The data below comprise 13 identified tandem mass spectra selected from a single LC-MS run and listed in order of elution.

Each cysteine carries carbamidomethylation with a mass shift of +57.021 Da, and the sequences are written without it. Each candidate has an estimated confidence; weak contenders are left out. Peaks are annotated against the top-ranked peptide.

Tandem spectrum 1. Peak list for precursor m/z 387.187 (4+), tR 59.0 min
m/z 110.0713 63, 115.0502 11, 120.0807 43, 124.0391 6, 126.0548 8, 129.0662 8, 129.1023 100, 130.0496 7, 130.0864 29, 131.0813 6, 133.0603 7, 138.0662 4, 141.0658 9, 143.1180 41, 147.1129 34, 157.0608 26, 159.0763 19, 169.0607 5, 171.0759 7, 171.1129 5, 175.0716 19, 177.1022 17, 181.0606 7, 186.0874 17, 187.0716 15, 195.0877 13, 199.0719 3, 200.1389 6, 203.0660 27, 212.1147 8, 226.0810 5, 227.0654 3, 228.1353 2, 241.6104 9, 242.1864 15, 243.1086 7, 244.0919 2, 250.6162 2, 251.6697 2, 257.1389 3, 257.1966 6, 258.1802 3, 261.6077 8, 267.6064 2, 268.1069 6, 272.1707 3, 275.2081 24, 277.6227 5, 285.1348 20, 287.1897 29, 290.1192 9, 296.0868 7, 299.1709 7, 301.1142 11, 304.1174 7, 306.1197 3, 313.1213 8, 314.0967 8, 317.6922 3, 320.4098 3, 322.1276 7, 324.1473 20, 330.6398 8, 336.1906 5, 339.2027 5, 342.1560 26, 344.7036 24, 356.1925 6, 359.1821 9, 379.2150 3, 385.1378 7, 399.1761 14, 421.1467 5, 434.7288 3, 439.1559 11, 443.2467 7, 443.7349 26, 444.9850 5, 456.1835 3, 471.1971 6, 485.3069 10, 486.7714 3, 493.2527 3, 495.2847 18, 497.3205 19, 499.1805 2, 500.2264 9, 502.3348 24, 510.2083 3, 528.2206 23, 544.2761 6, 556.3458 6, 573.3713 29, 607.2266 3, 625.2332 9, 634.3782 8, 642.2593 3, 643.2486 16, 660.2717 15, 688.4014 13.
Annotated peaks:
* 129.1023 = y1-H2O
* 110.0713 = H immonium
* 120.0807 = F immonium
* 147.1129 = y1
* 287.1897 = y5++
* 130.0864 = y1-NH3
* 573.3713 = y5
* 203.0660 = internal-SD
* 342.1560 = b3
* 443.7349 = y8-NH3++
* 275.2081 = y2
* 344.7036 = y6++
* 502.3348 = y4
* 528.2206 = b5
* 285.1348 = internal-FH
* 324.1473 = b3-H2O
* 159.0763 = internal-GE-CO
* 175.0716 = internal-SD-CO
* 177.1022 = a2
* 186.0874 = internal-AN
* 643.2486 = b6
* 187.0716 = internal-GE
* 242.1864 = internal-LK
* 399.1761 = b4
* 688.4014 = y6
* 195.0877 = internal-HG
* 301.1142 = internal-DAN
* 439.1559 = internal-HGED
* 485.3069 = y4-NH3
* 625.2332 = b6-H2O
* 500.2264 = a5
* 313.1213 = b6-H2O++
* 322.1276 = b6++
* 299.1709 = internal-ANL
* 443.2467 = y8-H2O++
* 257.1966 = y2-H2O
* 556.3458 = y5-NH3
* 471.1971 = internal-FHGE
* 200.1389 = internal-NL-CO
* 169.0607 = internal-GE-H2O
* 336.1906 = y6-NH3++
* 257.1389 = internal-FH-CO
* 258.1802 = y2-NH3
* 510.2083 = b5-H2O
* 379.2150 = y7-H2O++
* 251.6697 = y4++
* 228.1353 = internal-NL
* 244.0919 = internal-DQ
Peptide matches:
* GFHGEDQSDANLKK | almost certain, 99%

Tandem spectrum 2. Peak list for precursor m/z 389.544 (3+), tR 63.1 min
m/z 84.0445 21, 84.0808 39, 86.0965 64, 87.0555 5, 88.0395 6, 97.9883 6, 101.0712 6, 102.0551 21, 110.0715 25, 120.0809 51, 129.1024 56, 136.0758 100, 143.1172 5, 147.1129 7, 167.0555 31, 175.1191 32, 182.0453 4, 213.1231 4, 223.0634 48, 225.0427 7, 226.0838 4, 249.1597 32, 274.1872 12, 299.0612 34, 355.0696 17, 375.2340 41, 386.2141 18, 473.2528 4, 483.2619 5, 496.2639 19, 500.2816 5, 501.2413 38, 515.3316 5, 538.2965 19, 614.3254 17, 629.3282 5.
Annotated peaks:
* 136.0758 = Y immonium
* 86.0965 = L/I immonium
* 375.2340 = y3
* 84.0808 = K-NH3 immonium
* 175.1191 = y1
* 102.0551 = E immonium
* 84.0445 = E-H2O immonium
* 538.2965 = y4
* 274.1872 = y2
* 500.2816 = b5
* 87.0555 = N immonium
* 629.3282 = b6
* 483.2619 = b5-NH3
Peptide matches:
* KIGSNEYTVR | almost certain, 99%

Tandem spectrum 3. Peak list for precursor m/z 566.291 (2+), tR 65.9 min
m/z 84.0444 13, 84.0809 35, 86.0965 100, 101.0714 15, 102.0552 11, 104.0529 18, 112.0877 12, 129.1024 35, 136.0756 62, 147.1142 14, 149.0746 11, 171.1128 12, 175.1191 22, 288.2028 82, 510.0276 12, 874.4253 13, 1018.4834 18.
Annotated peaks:
* 86.0965 = L/I immonium
* 288.2028 = y2
* 175.1191 = y1
* 1018.4834 = y11
* 112.0877 = R-NH3 immonium
* 171.1128 = b2
Peptide matches:
* LGSGSGGVNDIR | highly likely, 90%

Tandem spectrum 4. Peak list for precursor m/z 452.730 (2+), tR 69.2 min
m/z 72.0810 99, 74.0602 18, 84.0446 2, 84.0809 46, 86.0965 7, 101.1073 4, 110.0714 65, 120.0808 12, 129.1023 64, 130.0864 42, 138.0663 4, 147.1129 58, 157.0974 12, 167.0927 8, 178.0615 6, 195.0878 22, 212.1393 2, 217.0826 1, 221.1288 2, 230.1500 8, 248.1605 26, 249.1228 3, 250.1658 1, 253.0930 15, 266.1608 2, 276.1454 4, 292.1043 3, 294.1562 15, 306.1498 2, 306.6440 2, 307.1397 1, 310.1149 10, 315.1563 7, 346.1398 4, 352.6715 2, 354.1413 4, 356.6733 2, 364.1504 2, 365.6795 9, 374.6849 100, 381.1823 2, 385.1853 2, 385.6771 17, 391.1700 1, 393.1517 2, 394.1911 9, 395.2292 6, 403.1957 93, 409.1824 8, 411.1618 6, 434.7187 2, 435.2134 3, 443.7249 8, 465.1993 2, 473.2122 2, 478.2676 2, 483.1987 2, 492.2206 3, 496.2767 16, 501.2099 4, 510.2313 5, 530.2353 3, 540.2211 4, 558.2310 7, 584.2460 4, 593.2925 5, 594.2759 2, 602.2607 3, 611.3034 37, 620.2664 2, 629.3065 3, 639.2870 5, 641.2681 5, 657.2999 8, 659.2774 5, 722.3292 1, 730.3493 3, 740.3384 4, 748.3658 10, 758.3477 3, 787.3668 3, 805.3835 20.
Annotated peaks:
* 110.0714 = H immonium
* 129.1023 = y1-H2O
* 147.1129 = y1
* 84.0809 = K-NH3 immonium
* 130.0864 = y1-NH3
* 248.1605 = y2
* 74.0602 = T immonium
* 253.0930 = b2
* 120.0808 = F immonium
* 230.1500 = y2-H2O
* 443.7249 = p-H2O++
* 657.2999 = b5
* 395.2292 = y3
* 510.2313 = b4
* 639.2870 = b5-H2O
* 101.1073 = K immonium
* 354.1413 = a3
* 740.3384 = b6-H2O
* 492.2206 = b4-H2O
* 758.3477 = b6
* 629.3065 = a5
* 730.3493 = a6
* 84.0446 = E-H2O immonium
Peptide matches:
* DHEKFTK | highly likely, 85%
* other | less likely, 15%

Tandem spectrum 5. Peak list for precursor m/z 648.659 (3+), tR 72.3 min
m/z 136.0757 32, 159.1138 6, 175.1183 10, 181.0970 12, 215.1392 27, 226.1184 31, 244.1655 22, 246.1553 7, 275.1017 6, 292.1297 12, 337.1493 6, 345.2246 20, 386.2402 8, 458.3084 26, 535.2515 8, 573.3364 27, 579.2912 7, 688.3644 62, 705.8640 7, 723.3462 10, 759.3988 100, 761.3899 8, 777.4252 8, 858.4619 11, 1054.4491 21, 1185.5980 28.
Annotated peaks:
* 759.3988 = y7
* 688.3644 = y6
* 226.1184 = internal-PQ
* 573.3364 = y5
* 458.3084 = y4
* 345.2246 = y3
* 858.4619 = y8
* 175.1183 = y1
* 535.2515 = b10-NH3++
* 386.2402 = b3
* 246.1553 = y2
Peptide matches:
* KKEPQGTDDSVADDIVAR | almost certain, 99%

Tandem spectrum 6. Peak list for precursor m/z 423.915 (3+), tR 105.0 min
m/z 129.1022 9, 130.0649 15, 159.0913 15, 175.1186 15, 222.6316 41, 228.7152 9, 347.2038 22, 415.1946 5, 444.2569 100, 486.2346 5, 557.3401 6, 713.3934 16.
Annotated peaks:
* 444.2569 = y4
* 222.6316 = y4++
* 347.2038 = y3
* 713.3934 = b6
* 159.0913 = W immonium
* 175.1186 = y1
* 557.3401 = y5
* 415.1946 = internal-LDW
* 486.2346 = internal-LDWA
Peptide matches:
* VKLDWALPTAR | highly likely, 90%

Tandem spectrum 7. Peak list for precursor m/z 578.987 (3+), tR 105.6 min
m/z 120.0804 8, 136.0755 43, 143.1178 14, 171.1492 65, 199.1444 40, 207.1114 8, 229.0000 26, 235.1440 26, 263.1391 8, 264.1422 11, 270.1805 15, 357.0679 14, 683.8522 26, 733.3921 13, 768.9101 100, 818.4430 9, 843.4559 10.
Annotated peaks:
* 768.9101 = y14++
* 171.1492 = a2
* 199.1444 = b2
* 683.8522 = y12++
* 270.1805 = b3
* 733.3921 = y13++
* 818.4430 = y15++
* 120.0804 = F immonium
Peptide matches:
* VVAVTAARPFAVCFAR | highly likely, 90%

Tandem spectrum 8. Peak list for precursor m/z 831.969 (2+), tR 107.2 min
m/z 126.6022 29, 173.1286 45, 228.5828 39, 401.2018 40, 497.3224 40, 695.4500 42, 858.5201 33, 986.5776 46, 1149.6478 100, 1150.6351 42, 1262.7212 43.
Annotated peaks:
* 1149.6478 = y9
* 986.5776 = y8
* 173.1286 = a2
* 1262.7212 = y10
* 695.4500 = y6
* 497.3224 = y4
* 401.2018 = b4
* 858.5201 = y7
Peptide matches:
* TVEALYQYVVPKPR | highly likely, 90%

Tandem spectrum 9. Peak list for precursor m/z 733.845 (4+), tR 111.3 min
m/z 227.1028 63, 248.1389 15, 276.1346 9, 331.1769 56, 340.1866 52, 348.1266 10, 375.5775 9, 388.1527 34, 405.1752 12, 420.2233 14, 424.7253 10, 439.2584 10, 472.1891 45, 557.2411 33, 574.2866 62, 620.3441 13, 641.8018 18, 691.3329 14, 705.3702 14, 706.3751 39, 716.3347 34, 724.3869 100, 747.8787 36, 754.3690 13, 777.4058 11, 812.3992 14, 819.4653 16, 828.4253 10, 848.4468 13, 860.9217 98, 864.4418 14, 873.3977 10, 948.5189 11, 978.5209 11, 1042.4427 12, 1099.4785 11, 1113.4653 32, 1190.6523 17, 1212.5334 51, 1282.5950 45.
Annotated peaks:
* 860.9217 = y16++
* 227.1028 = internal-PE
* 574.2866 = y16+++
* 340.1866 = internal-PEL
* 1212.5334 = b12
* 1282.5950 = y12
* 706.3751 = y6
* 747.8787 = y14++
* 557.2411 = b11++
* 1113.4653 = b11
* 641.8018 = y12++
* 691.3329 = y13++
* 812.3992 = y15++
* 754.3690 = b8
* 848.4468 = y8
* 405.1752 = internal-FDAA
* 777.4058 = y7
* 424.7253 = y8++
* 439.2584 = internal-VPEL
Peptide matches:
* LGPDGKGEDEDVPELVGDFDAASKNETK | highly likely, 90%

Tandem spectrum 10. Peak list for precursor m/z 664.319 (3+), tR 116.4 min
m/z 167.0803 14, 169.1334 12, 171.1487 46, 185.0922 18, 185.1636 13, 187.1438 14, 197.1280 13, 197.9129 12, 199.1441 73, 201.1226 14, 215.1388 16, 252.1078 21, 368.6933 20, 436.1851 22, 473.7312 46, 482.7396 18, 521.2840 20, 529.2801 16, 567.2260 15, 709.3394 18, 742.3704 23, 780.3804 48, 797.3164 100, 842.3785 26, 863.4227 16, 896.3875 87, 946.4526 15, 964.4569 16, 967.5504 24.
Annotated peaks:
* 797.3164 = y6
* 896.3875 = y7
* 780.3804 = b8
* 436.1851 = y3
* 252.1078 = b2
* 521.2840 = b5
* 482.7396 = b10-H2O++
* 709.3394 = b7
* 863.4227 = b9-H2O
* 964.4569 = b10-H2O
* 215.1388 = internal-TL
* 567.2260 = y4
* 201.1226 = internal-VT
* 187.1438 = internal-TL-CO
* 197.1280 = internal-TL-H2O
Peptide matches:
* NHGVLMGATTLVTEMCEK | highly likely, 90%

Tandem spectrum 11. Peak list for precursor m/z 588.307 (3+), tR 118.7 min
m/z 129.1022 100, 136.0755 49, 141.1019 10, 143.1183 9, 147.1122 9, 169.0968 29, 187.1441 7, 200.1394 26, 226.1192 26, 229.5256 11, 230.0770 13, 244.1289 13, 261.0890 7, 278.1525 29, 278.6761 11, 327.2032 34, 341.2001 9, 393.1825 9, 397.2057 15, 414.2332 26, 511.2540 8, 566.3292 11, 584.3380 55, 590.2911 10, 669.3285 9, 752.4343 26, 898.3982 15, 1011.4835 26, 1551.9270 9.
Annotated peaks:
* 584.3380 = b6
* 136.0755 = Y immonium
* 169.0968 = internal-PA
* 278.1525 = y2
* 752.4343 = b8
* 414.2332 = internal-KEGV
* 1011.4835 = y8
* 898.3982 = y7
* 397.2057 = internal-PALD
* 244.1289 = internal-DK
* 230.0770 = internal-DN
* 566.3292 = b6-H2O
* 590.2911 = y10++
* 141.1019 = b3-H2O++
* 341.2001 = b7++
* 393.1825 = y3
* 669.3285 = y5
* 143.1183 = a2
* 511.2540 = internal-PALDN
Peptide matches:
* GLKEGVPALDNYLDKM | highly likely, 90%

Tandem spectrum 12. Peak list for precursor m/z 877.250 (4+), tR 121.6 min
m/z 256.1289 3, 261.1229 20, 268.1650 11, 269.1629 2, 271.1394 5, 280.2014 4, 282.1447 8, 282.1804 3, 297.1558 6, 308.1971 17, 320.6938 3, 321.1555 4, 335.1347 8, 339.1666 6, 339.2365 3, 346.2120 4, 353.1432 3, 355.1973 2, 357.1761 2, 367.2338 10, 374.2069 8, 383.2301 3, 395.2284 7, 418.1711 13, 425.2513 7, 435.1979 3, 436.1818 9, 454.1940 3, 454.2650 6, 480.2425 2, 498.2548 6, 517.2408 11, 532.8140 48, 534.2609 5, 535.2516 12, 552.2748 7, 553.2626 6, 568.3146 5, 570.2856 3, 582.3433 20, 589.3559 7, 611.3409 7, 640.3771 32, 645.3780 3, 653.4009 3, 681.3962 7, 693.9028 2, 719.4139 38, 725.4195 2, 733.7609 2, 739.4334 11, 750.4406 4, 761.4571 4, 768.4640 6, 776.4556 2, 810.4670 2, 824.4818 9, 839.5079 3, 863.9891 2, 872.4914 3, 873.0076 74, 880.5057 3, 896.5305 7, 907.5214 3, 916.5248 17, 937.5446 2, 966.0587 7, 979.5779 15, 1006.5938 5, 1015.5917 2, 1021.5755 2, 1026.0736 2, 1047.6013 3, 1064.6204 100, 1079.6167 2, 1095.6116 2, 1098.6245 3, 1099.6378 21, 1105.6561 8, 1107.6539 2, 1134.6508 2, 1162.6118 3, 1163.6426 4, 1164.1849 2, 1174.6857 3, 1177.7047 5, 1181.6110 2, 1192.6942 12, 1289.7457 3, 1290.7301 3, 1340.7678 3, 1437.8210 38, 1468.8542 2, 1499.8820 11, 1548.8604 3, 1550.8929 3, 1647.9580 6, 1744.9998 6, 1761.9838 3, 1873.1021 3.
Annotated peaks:
* 1064.6204 = y11
* 873.0076 = y17++
* 532.8140 = y11++
* 719.4139 = y14++
* 1437.8210 = y14
* 640.3771 = y6
* 1099.6378 = y22++
* 582.3433 = y17+++
* 261.1229 = internal-PY
* 308.1971 = internal-PPI
* 916.5248 = y18++
* 979.5779 = y29+++
* 268.1650 = internal-PAV
* 367.2338 = internal-PAVV
* 824.4818 = y16++
* 374.2069 = internal-IPY
* 282.1447 = internal-SPP
* 611.3409 = internal-PLATDL
* 395.2284 = internal-SPPI
* 896.5305 = y9
* 681.3962 = internal-PPIPYI
* 589.3559 = y12++
* 552.2748 = b6-H2O
* 966.0587 = y19++
* 425.2513 = internal-PAGAK
* 1744.9998 = y17
* 297.1558 = internal-PAGA
* 498.2548 = internal-PLATD
* 454.2650 = internal-DLKP
* 1647.9580 = y16
* 553.2626 = b6-NH3
* 271.1394 = b3
* 568.3146 = internal-PPIPY
* 1006.5938 = y20-H2O++
* 1177.7047 = y12
* 1340.7678 = y13
* 1047.6013 = y11-NH3
* 320.6938 = y6++
* 1162.6118 = b12-H2O
* 570.2856 = b6
* 256.1289 = internal-GPT
* 839.5079 = y8
* 1550.8929 = y15
* 872.4914 = b18-H2O++
* 339.2365 = internal-LKP
* 282.1804 = internal-PLA
* 907.5214 = y18-H2O++
* 1761.9838 = b18
* 383.2301 = internal-TPLA
* 357.1761 = internal-GPTT
* 1026.0736 = b21-H2O++
* 1015.5917 = y20++
* 1468.8542 = y29++
Peptide matches:
* VNGPTTPLATDLKPAVVSPPIPYIPAGAKPPTGLR | almost certain, 99%

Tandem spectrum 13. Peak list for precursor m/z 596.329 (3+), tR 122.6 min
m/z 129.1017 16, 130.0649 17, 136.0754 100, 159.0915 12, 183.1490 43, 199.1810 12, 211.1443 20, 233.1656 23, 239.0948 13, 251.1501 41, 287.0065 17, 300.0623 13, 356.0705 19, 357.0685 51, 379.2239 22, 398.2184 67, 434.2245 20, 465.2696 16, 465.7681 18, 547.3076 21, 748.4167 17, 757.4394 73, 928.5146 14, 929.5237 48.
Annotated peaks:
* 136.0754 = Y immonium
* 757.4394 = y7
* 398.2184 = b3
* 183.1490 = internal-PL-CO
* 251.1501 = b2
* 379.2239 = y7++
* 547.3076 = y5
* 211.1443 = internal-PL
* 434.2245 = y4
* 748.4167 = b7-H2O
* 129.1017 = y1-H2O
Peptide matches:
* IHFPLASYTPLISAEK | highly likely, 90%

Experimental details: The biological source of the sample is Caenorhabditis elegans. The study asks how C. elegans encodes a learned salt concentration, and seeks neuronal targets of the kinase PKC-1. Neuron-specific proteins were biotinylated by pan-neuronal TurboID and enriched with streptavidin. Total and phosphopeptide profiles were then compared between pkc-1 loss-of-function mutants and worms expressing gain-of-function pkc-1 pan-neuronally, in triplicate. Young adult worms sonicated in PTS buffer; biotinylated proteins enriched on streptavidin agarose; reduced, alkylated, trypsin digested, detergent removed, C18 desalted. The sample: material: whole animals, neuronal proteins labelled by TurboID; genotype: pkc-1(nj3) loss of function; pan-neuronal TurboID; time: young adult; extract: streptavidin-enriched proteins, total peptides. The digest was prepared with trypsin. Instrument = Q Exactive HF; fragmentation = HCD.